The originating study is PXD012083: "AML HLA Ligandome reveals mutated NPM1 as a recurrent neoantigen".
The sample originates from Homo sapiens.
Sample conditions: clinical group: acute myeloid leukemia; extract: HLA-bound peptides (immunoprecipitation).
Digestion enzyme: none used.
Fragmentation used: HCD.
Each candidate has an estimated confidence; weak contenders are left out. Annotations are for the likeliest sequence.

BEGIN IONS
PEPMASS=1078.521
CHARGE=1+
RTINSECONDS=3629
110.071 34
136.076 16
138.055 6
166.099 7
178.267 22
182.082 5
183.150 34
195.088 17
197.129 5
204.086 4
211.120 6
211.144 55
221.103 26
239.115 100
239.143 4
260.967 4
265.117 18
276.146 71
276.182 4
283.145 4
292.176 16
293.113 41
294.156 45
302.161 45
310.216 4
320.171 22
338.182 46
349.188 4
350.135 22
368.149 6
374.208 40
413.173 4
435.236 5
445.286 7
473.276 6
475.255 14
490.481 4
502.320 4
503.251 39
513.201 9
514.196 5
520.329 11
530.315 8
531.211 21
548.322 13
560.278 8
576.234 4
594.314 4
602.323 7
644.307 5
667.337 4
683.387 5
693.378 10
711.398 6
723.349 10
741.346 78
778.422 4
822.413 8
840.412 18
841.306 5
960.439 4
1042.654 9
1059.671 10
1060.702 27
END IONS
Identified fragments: [(182.082, "y1"), (368.149, "y3"), (531.211, "y4"), (741.346, "y6"), (239.115, "b2"), (338.182, "b3"), (435.236, "b4"), (548.322, "b5"), (350.135, "y3-H2O"), (513.201, "y4-H2O"), (530.315, "b5-H2O"), (693.378, "b6-H2O"), (822.413, "b7-H2O"), (211.120, "a2"), (520.329, "a5"), (310.216, "internal VPI"), (374.208, "internal PIY"), (473.276, "internal VPIY"), (503.251, "internal PIYE"), (560.278, "internal PIYEG"), (110.071, "imm H"), (136.076, "imm Y")]
Candidates:
1) HTVPIYEGY, probability 0.99
Modifications: none; Monoisotopic mass: 1077.5131 Da; Explained intensity: 45%; Bond coverage: 6 of 8; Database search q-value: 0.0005; Precursor neutral mass: 1077.514 Da; Residues whose order the peaks leave open: H1-T2, E7-G8